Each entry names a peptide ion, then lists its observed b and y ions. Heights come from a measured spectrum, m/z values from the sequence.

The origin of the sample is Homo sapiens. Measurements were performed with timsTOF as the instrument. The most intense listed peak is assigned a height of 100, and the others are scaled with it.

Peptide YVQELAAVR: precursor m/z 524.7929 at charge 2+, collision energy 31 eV
345.224	59	y3+
391.198	33	b3+
416.262	100	y4+
529.346	41	y5+
658.388	41	y6+
704.361	58	b6+
786.447	85	y7+
885.515	49	y8+

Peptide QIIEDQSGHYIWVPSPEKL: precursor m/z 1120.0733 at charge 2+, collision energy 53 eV
486.292	100	y4+
670.377	85	y6+
727.362	47	b6+
769.445	60	y7+
871.416	29	b8+
1068.609	36	y9+
1171.538	46	b10+

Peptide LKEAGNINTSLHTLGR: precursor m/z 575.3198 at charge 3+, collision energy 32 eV
242.186	44	b2+
307.169	39	b6++
345.224	60	y3+
371.229	32	b3+
392.227	50	y7++
442.266	59	b4+
442.751	60	y8++
446.272	46	y4+
471.256	100	b9++
499.287	60	b5+
499.773	54	y9++
583.331	48	y5+
613.330	21	b6+
613.336	36	y11++
641.847	55	y12++
677.365	91	y13++
696.415	42	y6+
726.414	26	b7+
741.887	64	y14++
783.447	43	y7+
805.934	49	y15++
884.495	57	y8+
941.505	13	b9+
998.538	44	y9+
1028.537	41	b10+

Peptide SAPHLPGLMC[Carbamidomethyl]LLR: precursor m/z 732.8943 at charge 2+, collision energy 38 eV
393.188	100	b4+
506.272	87	b5+
561.318	48	y4+
773.430	26	b8+
805.442	56	y6+
862.464	6	y7+
904.471	38	b9+
959.516	71	y8+
1072.601	78	y9+
1209.659	38	y10+

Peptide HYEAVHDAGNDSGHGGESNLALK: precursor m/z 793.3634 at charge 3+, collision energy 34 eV
301.130	71	b2+
490.715	73	b9++
501.209	57	b4+
600.278	40	b5+
699.834	82	y14++
737.337	31	b6+
831.457	50	y8+
852.363	38	b7+
923.401	26	b8+
939.440	62	y19++
974.959	54	y20++
1039.480	23	y21++
1059.947	100	b21++
1121.012	50	y22++

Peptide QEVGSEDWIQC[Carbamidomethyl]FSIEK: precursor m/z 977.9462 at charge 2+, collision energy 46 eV
258.108	23	b2+
357.177	32	b3+
476.271	100	y4+
623.340	66	y5+
630.273	42	b6+
745.300	10	b7+
783.371	41	y6+
911.429	25	y7+
931.379	50	b8+
1024.513	86	y8+

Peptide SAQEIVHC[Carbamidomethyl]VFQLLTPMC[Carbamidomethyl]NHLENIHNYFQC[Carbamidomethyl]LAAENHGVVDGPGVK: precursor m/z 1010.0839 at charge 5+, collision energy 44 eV
400.255	20	y4+
416.178	39	b4+
457.277	40	y5+
529.262	28	b5+
586.282	47	b10++
650.311	35	b11++
675.344	55	y14++
706.853	48	b12++
765.389	38	b7+
813.919	76	b14++
827.462	43	y9+
949.465	31	y18++
964.521	12	y10+
1024.488	34	b9+
1078.564	12	y11+
1088.018	100	y20++
1133.532	18	b19++
1171.556	28	b10+
1254.595	5	b21++
1299.615	26	b11+

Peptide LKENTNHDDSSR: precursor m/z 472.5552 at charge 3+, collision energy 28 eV
349.183	73	y3+
358.652	100	y6++
464.210	18	y4+
485.272	7	b4+
523.218	69	y9++
579.237	72	y5+
587.740	60	y10++
651.787	49	y11++
716.296	36	y6+
830.339	36	y7+
931.386	21	y8+
1045.429	14	y9+

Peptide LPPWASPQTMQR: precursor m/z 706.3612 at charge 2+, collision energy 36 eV
565.313	54	b5+
652.345	51	b6+
663.324	78	y5+
760.377	100	y6+
847.409	89	y7+
918.446	38	y8+
1201.578	41	y10+

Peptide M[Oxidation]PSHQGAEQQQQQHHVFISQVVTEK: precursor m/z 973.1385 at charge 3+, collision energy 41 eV
476.271	10	y4+
575.340	50	y5+
597.245	63	b5+
654.266	51	b6+
776.418	100	y13++
903.515	30	y8+
1050.583	89	y9+
1271.106	41	b22++